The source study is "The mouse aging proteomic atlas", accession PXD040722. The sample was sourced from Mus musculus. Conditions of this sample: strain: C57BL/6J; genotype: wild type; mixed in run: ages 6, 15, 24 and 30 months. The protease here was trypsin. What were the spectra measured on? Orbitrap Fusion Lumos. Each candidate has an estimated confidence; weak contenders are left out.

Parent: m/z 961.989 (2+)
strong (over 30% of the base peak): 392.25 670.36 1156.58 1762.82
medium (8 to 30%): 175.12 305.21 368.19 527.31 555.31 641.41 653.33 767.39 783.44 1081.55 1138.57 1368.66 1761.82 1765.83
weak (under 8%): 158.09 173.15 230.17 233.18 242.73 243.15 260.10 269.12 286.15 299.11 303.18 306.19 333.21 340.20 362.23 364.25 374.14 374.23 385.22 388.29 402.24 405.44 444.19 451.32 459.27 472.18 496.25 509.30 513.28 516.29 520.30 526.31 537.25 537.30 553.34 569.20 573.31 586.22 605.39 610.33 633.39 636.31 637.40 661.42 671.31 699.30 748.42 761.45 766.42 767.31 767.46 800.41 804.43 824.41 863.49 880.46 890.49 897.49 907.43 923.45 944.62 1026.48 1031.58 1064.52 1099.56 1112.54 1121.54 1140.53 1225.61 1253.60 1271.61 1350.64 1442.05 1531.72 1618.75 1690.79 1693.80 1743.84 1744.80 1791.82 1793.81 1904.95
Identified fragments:
y1 +R: 175.12
y2 +Q: 303.18
y3 +V: 402.24
y4 +G: 459.27
y5 +G: 516.29
y6 +G: 573.31
y7 +P: 670.36
y8 +L: 783.44
y9 +N: 897.49
y10 +W(+15.99): 1099.56
y11 +G: 1156.58
y12 +D: 1271.61
y12(2+): 636.31
y13 +P: 1368.66
y14 +Y: 1531.72
b1 +(+304.21)-S: 392.25
b2 +Y: 555.31
b4 +PD: 767.39
b5 +G: 824.41
b6 +W(+15.99): 1026.48
b7 +N: 1140.53
b8 +L: 1253.60
y1-NH3: 158.09
y2-NH3: 286.15
y3-NH3: 385.22
y7-NH3: 653.33
y8-NH3: 766.42
y9-NH3: 880.46
b2-H2O: 537.30
a1: 364.25
a2: 527.31
a8: 1225.61
internal GW(+15.99): 260.10
internal PGGG: 269.12
internal PGGGV: 368.19
internal GW(+15.99)N: 374.14
internal PDGW(+15.99): 472.18
internal PGGGVQ: 496.25
internal PDGW(+15.99)N: 586.22
internal PDGW(+15.99)NL: 699.30
intact tag: 305.21
Call: (+304.21)-SYPDGW(+15.99)NLPGGGVQR, probable
Molecular formula: C79[13C]7H128N22[15N]2O26
Monoisotopic mass: 1921.9607 Da
Bond coverage: 14 of 14
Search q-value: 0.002
From protein: Glutamate carboxypeptidase 2 (Folh1, O35409)
Taxon: Mus musculus